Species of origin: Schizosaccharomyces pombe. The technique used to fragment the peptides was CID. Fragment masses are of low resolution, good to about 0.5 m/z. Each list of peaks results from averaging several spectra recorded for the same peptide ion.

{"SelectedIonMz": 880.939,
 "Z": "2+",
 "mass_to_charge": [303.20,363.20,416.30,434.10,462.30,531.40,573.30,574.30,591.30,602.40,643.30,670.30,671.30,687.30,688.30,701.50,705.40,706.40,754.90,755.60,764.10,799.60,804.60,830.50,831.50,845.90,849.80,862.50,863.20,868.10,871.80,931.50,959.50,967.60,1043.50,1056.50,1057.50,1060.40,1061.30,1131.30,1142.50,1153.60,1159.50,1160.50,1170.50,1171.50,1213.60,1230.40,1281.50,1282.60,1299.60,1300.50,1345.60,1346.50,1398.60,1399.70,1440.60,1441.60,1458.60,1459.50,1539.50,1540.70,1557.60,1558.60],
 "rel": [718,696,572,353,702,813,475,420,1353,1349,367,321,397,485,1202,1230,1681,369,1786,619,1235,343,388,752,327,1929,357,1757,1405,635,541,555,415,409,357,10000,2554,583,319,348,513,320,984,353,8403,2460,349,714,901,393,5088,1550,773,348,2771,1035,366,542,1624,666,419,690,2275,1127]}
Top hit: YAQVENPEEVADIVGK
Reliability: 0.99
Could also be: none close
Modifications: none
Chemical formula: C77H121N19O28
Matched intensity: 86%
Backbone bonds with an ion: 14 of 15
Taxon: Schizosaccharomyces pombe
Interpreted peaks: 303.20 is y3; 363.20 is b3; 416.30 is y4; 434.10 is a4; 462.30 is b4; 531.40 is y5; 573.30 is b5-H2O; 591.30 is b5; 602.40 is y6; 687.30 is b6-H2O; 688.30 is b6-NH3; 701.50 is y7; 705.40 is b6; 706.40 is b6 isotope; 754.90 is y14-H2O++; 764.10 is y14++; 799.60 is y15++; 830.50 is y8; 831.50 is y8 isotope; 931.50 is b8; 959.50 is y9; 1043.50 is b9-NH3; 1056.50 is y10; 1057.50 is y10 isotope; 1060.40 is b9; 1061.30 is b9 isotope; 1142.50 is b10-NH3; 1153.60 is y11-NH3; 1159.50 is b10; 1160.50 is b10 isotope; 1170.50 is y11; 1171.50 is y11 isotope; 1213.60 is b11-NH3; 1230.40 is b11; 1281.50 is y12-H2O; 1299.60 is y12; 1300.50 is y12 isotope; 1345.60 is b12; 1346.50 is b12 isotope; 1398.60 is y13; 1399.70 is y13 isotope; 1440.60 is b13-H2O; 1441.60 is b13-NH3; 1458.60 is b13; 1459.50 is b13 isotope; 1540.70 is b14-NH3; 1557.60 is b14; 1558.60 is b14 isotope